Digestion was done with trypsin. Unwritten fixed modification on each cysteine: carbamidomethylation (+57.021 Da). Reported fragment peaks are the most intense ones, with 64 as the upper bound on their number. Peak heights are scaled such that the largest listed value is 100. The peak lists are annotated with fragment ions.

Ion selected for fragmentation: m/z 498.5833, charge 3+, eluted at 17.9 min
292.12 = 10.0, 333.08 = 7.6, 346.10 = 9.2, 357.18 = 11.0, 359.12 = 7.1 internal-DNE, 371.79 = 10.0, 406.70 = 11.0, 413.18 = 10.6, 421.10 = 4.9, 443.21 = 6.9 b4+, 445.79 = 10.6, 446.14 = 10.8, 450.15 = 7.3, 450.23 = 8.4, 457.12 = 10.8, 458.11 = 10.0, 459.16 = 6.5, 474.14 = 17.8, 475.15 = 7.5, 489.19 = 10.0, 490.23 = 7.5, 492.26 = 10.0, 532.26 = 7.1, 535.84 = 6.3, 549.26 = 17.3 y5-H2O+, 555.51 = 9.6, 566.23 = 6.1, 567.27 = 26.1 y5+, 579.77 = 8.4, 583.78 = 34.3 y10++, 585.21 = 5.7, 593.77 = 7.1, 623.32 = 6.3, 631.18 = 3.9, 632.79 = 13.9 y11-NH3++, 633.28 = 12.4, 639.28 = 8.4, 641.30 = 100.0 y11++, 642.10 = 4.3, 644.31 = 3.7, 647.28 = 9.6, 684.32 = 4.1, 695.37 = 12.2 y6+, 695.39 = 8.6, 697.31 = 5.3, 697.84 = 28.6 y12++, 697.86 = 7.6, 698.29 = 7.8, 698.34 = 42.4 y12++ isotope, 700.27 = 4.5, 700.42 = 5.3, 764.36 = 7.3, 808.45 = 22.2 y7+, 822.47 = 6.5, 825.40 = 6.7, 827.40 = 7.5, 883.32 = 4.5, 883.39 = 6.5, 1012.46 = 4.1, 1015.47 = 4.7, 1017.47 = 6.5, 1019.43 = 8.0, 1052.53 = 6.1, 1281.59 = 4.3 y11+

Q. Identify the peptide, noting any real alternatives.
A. VIDDNELKEGYAK
ID confidence: very strong, 99%
Other contenders: nothing close